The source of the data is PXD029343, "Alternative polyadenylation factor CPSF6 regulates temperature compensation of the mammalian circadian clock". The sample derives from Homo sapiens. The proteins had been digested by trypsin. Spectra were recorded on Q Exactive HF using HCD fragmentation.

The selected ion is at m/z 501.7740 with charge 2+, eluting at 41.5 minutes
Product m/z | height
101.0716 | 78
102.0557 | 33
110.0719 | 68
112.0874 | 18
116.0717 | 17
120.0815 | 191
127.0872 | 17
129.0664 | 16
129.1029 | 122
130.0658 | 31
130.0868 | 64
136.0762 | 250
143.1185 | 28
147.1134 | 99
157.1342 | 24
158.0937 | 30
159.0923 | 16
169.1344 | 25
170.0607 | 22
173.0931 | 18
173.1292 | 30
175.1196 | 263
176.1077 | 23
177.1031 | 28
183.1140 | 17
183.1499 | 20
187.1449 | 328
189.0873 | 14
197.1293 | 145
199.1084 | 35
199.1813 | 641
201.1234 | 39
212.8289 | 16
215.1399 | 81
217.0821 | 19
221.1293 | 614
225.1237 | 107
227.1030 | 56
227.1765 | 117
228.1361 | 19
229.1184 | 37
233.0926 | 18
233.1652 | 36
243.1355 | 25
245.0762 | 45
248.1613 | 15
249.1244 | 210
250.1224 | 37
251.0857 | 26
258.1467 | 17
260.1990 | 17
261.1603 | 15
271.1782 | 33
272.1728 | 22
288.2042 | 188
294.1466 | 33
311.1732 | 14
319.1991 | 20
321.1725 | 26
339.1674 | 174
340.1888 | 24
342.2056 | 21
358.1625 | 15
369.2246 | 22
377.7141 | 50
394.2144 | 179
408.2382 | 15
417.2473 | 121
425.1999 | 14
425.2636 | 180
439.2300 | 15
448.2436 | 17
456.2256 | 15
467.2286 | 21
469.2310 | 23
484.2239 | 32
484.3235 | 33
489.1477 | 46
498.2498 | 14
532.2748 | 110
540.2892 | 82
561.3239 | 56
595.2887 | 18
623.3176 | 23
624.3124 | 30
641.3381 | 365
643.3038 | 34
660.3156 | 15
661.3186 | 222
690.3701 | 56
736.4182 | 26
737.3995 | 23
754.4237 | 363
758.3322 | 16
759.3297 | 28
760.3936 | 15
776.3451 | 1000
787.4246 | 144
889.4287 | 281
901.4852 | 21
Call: TFITDHIR
Confidence in the match: 0.99
Close rivals: n/a
PTMs: none; Chemical formula: C45H71N13O13; Cleavages seen: 7 of 7; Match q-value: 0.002; Protein: S-formylglutathione hydrolase (ESD, P10768); Specificity: one end was not made by the enzyme
Fragment assignments:
175.1196,y1
288.2042,y2
425.2636,y3
540.2892,y4
641.3381,y5
321.1725,y5(2+)
754.4237,y6
377.7141,y6(2+)
901.4852,y7
249.1244,b2
158.0937,y1-NH3
271.1782,y2-NH3
408.2382,y3-NH3
624.3124,y5-NH3
736.4182,y6-H2O
737.3995,y6-NH3
221.1293,a2
467.2286,ITDH internal
110.0719,imm(H)
112.0874,imm(R-NH3)
120.0815,imm(F)